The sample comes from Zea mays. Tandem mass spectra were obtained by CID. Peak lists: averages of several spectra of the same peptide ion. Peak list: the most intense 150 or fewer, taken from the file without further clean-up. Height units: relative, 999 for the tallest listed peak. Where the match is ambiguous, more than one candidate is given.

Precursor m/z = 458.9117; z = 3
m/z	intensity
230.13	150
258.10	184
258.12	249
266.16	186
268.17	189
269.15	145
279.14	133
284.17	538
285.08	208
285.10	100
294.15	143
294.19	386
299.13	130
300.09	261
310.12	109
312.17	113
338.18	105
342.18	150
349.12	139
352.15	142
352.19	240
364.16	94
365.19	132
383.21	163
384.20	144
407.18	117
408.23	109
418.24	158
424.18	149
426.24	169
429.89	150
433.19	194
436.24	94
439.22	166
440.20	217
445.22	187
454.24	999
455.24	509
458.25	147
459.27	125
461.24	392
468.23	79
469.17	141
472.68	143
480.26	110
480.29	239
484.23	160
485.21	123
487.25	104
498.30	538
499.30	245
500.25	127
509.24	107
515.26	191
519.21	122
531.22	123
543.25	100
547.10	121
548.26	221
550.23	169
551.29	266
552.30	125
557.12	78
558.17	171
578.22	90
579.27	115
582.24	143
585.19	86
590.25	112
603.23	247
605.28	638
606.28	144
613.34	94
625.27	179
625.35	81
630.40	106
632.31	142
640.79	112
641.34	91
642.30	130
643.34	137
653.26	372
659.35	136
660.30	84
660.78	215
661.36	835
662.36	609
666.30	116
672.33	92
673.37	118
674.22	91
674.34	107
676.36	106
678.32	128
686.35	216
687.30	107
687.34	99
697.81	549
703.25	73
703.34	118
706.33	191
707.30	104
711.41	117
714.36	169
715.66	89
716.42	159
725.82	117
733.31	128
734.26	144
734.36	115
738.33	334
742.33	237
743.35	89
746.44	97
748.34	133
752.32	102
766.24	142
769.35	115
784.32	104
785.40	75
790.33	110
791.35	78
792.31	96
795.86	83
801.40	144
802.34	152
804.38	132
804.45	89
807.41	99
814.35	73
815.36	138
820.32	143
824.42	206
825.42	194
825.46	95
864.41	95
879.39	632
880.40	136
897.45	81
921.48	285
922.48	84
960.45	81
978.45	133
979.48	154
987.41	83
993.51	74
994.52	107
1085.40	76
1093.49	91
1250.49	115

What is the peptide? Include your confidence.
PVWAPYYTIHK
Probability correct: 99%

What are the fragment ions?
454.24 b4, 661.36 y5, 662.36 y5 M+1, 284.17 y2, 498.30 y4, 455.24 b4 M+1, 461.24 y7++, 921.48 y7, 551.29 b5, 499.30 y4 M+1, 352.19 internal-TIH, 480.29 y4-H2O, 686.35 a6, 824.42 y6, 825.42 y6 M+1, 515.26 internal-YTIH, 266.16 y2-H2O, 714.36 b6, 383.21 b3, 424.18 internal-PYY, 643.34 y5-H2O, 978.45 b8, 365.19 b3-H2O, 807.41 y6-NH3, 436.24 b4-H2O, 922.48 y7 M+1, 960.45 b8-H2O